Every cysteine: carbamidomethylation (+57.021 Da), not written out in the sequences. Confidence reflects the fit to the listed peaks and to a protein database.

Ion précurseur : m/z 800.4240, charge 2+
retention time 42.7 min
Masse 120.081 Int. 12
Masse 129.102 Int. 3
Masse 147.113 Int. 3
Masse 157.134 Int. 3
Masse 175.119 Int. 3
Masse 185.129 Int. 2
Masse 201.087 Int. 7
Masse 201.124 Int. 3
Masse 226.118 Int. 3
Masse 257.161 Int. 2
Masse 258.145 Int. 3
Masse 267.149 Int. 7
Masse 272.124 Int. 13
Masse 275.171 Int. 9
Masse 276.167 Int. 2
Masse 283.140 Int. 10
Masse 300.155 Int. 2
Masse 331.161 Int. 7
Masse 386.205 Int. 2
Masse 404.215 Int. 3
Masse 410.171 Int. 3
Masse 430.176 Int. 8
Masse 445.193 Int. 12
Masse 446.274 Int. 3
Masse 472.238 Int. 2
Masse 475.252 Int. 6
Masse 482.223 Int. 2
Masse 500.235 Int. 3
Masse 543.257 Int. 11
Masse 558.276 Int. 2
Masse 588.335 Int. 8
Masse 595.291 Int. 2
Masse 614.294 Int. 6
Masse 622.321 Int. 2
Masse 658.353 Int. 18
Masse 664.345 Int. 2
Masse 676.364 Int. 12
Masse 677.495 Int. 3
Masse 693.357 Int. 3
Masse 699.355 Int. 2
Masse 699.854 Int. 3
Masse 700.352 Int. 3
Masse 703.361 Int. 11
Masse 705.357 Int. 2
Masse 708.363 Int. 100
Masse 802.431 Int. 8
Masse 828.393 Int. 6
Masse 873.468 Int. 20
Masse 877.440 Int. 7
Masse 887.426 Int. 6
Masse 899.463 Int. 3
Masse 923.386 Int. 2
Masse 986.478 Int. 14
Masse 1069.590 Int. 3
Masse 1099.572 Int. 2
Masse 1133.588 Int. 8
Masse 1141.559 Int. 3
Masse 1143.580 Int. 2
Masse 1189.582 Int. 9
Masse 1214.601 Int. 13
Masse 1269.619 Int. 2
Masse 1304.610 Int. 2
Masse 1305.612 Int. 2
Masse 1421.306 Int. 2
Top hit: LAPGQM[+15.9949]IAVDLAEQK
Estimated confidence: very high
Mods: oxidation on M6
Elemental formula: C69H118N18O23S
Precursor mass error: -0.2 ppm
Taxon: Synechocystis sp.
Order not shown by the fragments: L1-A2, P3-Q5
Annotated peaks:
mz,ion
129.102,y1-18
147.113,y1
157.134,a2
185.129,b2
201.087,int AE
226.118,int APG
257.161,y2-18
258.145,y2-17
275.171,y2
283.140,int PGQ
300.155,int DLA
386.205,y3-18
404.215,y3
430.176,int PGQM[+15.9949]
475.252,y4
543.257,int PGQM[+15.9949]I
588.335,y5
614.294,b6
622.321,y11-18^2
676.364,y13-64^2
699.355,y13-18^2
699.854,y13-17^2
700.352,y13-17^2 M+1
703.361,y6
708.363,y13^2
802.431,y7
873.468,y8
1069.590,y10-64
1133.588,y10
Probable second peptide in the scan: FFDPSQTAENLSSR (2+, m/z 799.88): y1 175.119, b3 410.171, y6 705.357, y8 877.440, y11 1189.582, y12 1304.610

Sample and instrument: This one is from Synechocystis sp. PCC 6803 substr. GT-I. Recorded for this sample: strain: PCC 6803 substrain GT-I; material: cells; medium: BG-11; setting: turbidostat photobioreactor, artificial day-night light regime, 7% CO2. The enzyme used for digestion was trypsin. For these measurements the instrument was Q Exactive HF and fragmentation was done by HCD.